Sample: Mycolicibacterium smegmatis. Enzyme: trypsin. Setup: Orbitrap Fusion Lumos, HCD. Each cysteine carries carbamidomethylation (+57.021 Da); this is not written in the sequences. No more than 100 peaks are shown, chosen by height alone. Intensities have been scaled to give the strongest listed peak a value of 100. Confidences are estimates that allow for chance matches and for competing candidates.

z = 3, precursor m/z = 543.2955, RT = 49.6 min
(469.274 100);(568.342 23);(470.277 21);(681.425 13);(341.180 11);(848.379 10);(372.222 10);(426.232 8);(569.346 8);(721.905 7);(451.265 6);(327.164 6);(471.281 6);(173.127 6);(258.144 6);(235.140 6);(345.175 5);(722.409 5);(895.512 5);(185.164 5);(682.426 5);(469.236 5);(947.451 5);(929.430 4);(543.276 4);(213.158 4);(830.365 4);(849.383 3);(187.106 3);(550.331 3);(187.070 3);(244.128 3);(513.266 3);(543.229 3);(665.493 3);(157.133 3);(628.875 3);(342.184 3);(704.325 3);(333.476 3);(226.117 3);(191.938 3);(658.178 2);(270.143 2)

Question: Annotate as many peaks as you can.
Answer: 372.222 -> y3 | 469.274 -> y4 | 235.140 -> y4++ | 568.342 -> y5 | 681.425 -> y6 | 895.512 -> y8 | 244.128 -> b3 | 345.175 -> b4 | 848.379 -> b9 | 947.451 -> b10 | 258.144 -> y2-NH3 | 451.265 -> y4-H2O | 226.117 -> b3-H2O | 327.164 -> b4-H2O | 426.232 -> b5-H2O | 513.266 -> b6-H2O | 830.365 -> b9-H2O | 929.430 -> b10-H2O | 185.164 -> int. VL-CO | 187.070 -> int. AD | 187.106 -> int. VS | 213.158 -> int. VL | 470.277 -> y4 isotope | 471.281 -> y4 2nd isotope | 569.346 -> y5 isotope | 682.426 -> y6 isotope | 849.383 -> b9 isotope

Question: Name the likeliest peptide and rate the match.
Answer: SGVTVSMADVLVPPQK 99%

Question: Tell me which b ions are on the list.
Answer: b3, b4, b9 and b10.

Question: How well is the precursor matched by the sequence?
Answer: That is an error of -0.3 ppm, since the calculated m/z is 543.2956.